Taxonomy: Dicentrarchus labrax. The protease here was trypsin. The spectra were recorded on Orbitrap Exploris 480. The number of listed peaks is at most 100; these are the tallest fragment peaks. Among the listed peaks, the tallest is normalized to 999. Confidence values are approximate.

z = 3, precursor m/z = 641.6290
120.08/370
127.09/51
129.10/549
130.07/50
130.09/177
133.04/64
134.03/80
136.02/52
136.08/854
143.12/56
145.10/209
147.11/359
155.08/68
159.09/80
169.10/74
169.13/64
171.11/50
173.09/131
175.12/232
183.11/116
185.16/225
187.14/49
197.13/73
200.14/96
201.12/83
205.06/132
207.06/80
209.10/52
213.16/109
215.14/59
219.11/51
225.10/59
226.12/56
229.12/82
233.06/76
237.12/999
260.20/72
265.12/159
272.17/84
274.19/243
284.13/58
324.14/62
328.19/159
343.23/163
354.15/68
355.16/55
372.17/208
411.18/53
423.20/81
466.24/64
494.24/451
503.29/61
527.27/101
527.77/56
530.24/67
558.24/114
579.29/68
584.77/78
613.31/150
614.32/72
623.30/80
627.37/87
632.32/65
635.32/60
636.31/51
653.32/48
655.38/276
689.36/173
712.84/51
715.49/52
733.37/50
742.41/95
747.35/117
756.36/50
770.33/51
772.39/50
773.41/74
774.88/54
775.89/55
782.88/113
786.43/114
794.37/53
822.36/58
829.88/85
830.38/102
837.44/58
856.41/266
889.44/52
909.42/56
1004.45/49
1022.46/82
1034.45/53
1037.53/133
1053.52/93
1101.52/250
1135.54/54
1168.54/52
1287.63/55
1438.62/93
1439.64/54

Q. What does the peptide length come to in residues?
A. The peptide has 17 residues.

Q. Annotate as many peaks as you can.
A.
m/z 147.11: y1+
m/z 343.23: y3+
m/z 655.38: y7+
m/z 328.19: y7++
m/z 742.41: y8+
m/z 889.44: y9+
m/z 1004.45: y10+
m/z 1101.52: y11+
m/z 1287.63: y12+
m/z 712.84: y13++
m/z 756.36: y14++
m/z 829.88: y15++
m/z 265.12: b2+
m/z 822.36: b6+
m/z 1034.45: b8+
m/z 129.10: y1-H2O+
m/z 130.09: y1-NH3+
m/z 494.24: y10-NH3++
m/z 1037.53: y11-CH4SO+
m/z 747.35: y14-H2O++
m/z 237.12: a2+
m/z 127.09: internal PG-CO
m/z 155.08: internal PG
m/z 169.10: internal AP
m/z 169.13: internal PV-CO
m/z 197.13: internal PV
m/z 225.10: internal SH
m/z 324.14: internal HW
m/z 354.15: internal FSH-H2O
m/z 372.17: internal FSH
m/z 411.18: internal SHW
m/z 120.08: immonium F
m/z 136.08: immonium Y
m/z 159.09: immonium W
m/z 830.38: y15++ isotope

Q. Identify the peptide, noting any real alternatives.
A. TYFSHWPDM(ox)SPGSAPVK (very high)

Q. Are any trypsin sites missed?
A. No missed sites.

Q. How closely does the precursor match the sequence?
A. The mass error is -0.9 ppm, as the calculated m/z is 641.6296.

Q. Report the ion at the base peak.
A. The ion a2+ gives the peak at m/z 237.12; it corresponds to the first 2 residues (TY), charge 1+, minus CO.